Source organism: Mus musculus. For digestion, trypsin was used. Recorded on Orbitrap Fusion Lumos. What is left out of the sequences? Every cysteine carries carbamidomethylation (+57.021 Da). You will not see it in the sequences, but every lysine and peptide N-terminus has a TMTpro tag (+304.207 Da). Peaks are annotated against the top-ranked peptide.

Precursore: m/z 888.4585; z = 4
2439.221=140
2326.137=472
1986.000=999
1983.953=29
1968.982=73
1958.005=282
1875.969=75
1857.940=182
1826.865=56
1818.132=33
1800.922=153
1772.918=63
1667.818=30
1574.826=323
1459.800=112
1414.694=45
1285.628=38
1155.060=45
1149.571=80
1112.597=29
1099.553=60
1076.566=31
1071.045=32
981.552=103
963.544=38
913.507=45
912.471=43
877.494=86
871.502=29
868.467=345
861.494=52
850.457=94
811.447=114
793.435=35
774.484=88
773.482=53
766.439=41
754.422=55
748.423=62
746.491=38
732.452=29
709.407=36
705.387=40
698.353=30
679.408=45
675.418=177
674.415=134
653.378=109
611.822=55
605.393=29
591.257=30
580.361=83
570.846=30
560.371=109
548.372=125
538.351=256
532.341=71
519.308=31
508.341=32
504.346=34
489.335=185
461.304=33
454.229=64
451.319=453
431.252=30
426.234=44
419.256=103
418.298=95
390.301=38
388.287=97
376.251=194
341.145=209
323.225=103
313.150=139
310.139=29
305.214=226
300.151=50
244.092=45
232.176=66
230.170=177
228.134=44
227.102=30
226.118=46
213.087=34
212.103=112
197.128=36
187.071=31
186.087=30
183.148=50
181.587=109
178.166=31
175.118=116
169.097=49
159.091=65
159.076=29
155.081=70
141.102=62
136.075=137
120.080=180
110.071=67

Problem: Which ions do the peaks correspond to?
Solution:
- F immonium, 120.080
- Y immonium, 136.075
- int(PG), 155.081
- int(GT), 159.076
- int(GQ), 186.087
- int(EG), 187.071
- int(PGG), 212.103
- int(DP), 213.087
- int(QP), 226.118
- int(PE), 227.102
- int(LN), 228.134
- int(GGE), 244.092
- whole tag, 305.214
- int(PGGE), 341.145
- b1, 419.256
- y1, 451.319
- int(PGGEL), 454.229
- a2, 504.346
- b2, 532.341
- y2, 538.351
- y3, 653.378
- b3, 679.408
- b4-H2O, 748.423
- y4, 754.422
- b4, 766.439
- y5-H2O, 793.435
- y5, 811.447
- y6-H2O, 850.457
- y6, 868.467
- b5, 913.507
- y7-H2O, 963.544
- y7, 981.552
- b6, 1076.566
- y8, 1112.597
- b18-NH3(2+), 1155.060
- b20(2+), 1285.628
- b9, 1459.800
- b10, 1574.826
- a12, 1772.918
- b12, 1800.922
- b13, 1857.940
- a14, 1958.005
- b14-NH3, 1968.982
- b14, 1986.000
- b18, 2326.137
- b19, 2439.221

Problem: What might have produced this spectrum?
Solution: NIFSFYLNRDPEGQPGGELMLGGTDSK (99%)

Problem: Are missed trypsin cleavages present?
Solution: The chain stayed uncut after R9, which makes 1.

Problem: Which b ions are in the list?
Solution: b1, b2, b3, b4, b5, b6, b9, b10, b12, b13, b14, b18, b19 and b20.